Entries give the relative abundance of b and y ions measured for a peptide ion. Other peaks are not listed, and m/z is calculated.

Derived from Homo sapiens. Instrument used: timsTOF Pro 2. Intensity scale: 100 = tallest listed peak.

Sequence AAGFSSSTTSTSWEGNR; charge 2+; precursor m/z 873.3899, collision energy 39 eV
289.1619 80 y2
346.1833 63 y3
347.1714 50 b4
434.2034 38 b5
475.2259 60 y4
521.2354 62 b6
608.2675 100 b7
661.3052 60 y5
709.3151 40 b8
748.3373 87 y6
810.3629 41 b9
849.3849 21 y7
897.3948 33 b10
936.4170 33 y8
998.4425 40 b11
1037.4647 18 y9
1085.4746 79 b12
1138.5123 33 y10
1225.5443 38 y11
1312.5764 46 y12
1399.6084 9 y13
1400.5964 27 b14
1546.6769 28 y14

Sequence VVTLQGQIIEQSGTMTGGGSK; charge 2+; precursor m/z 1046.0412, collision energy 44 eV
300.1918 100 b3
348.1878 25 y4
405.2092 78 y5
413.2758 51 b4
506.2569 65 y6
541.3344 55 b5
637.2974 79 y7
726.4145 75 b7
738.3451 67 y8
795.3665 80 y9
839.4985 42 b8
882.3986 71 y10
952.5826 51 b9
1010.4572 56 y11
1081.6252 43 b10
1139.4998 28 y12
1209.6837 51 b11
1252.5837 97 y13
1296.7158 52 b12
1550.7479 59 y16

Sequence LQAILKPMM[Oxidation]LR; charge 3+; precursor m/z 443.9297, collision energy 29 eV
242.1499 23 b2
313.1870 7 b3
332.1695 42 y5++
396.2169 12 y6++
435.2384 26 y3
452.7590 30 y7++
509.3010 12 y8++
544.8196 33 y9++
566.2789 42 y4
608.8489 30 y10++
663.3317 100 y5
791.4266 26 y6
904.5107 20 y7
1017.5947 24 y8

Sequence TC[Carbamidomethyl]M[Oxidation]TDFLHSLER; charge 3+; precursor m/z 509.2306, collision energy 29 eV
262.0856 21 b2
304.1616 26 y2
321.1719 7 y5++
409.1210 17 b3
417.2456 14 y3
451.2481 27 y7++
504.2776 100 y4
508.7616 22 y8++
559.2855 54 y9++
625.1956 26 b5
632.8032 32 y10++
641.3365 53 y5
712.8185 29 y11++
754.4206 57 y6
901.4890 17 y7
1016.5160 23 y8
1117.5636 12 y9
1222.5231 15 b10